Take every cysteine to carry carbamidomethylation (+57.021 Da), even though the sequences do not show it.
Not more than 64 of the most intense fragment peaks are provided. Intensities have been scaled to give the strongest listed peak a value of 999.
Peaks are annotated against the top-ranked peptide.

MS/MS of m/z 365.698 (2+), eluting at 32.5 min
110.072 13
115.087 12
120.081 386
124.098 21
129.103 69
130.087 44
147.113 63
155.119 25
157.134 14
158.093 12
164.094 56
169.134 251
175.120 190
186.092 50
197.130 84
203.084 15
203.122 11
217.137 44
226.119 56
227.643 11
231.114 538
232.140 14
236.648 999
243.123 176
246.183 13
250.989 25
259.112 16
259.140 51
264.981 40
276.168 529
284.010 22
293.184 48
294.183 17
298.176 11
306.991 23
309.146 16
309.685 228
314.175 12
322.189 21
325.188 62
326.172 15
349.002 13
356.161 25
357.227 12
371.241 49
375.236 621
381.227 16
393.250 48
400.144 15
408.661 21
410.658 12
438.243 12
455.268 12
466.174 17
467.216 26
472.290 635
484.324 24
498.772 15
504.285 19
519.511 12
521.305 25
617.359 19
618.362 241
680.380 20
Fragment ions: 120.081 imm(F) | 158.093 y1-17 | 169.134 internal-PV-28 | 175.120 y1 | 197.130 internal-PV | 227.643 y4-18^2 | 231.114 a2 | 236.648 y4^2 | 259.112 b2 | 259.140 y2-17 | 276.168 y2 | 298.176 internal-PVT | 356.161 b3 | 357.227 y3-18 | 375.236 y3 | 472.290 y4
ID: (-17.03)-QFPVTR
Estimated confidence: high, 90%
Competing matches: none
Mods: cyclisation to pyroglutamate on the N-terminus
Chemical formula: C34H51N9O9
Monoisotopic mass: 729.3810 Da
Matched intensity: 70%
Cleavages seen: 4 of 5
Protein match: Translocon-associated protein subunit delta (SSR4, P51571)
Residues: 74-79
Observed mass: 729.381 Da
Residues whose order the peaks leave open: Q1-F2

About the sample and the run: Sample source (organism): Homo sapiens. Proteins were proteolysed with trypsin. The technique used to fragment the peptides was HCD.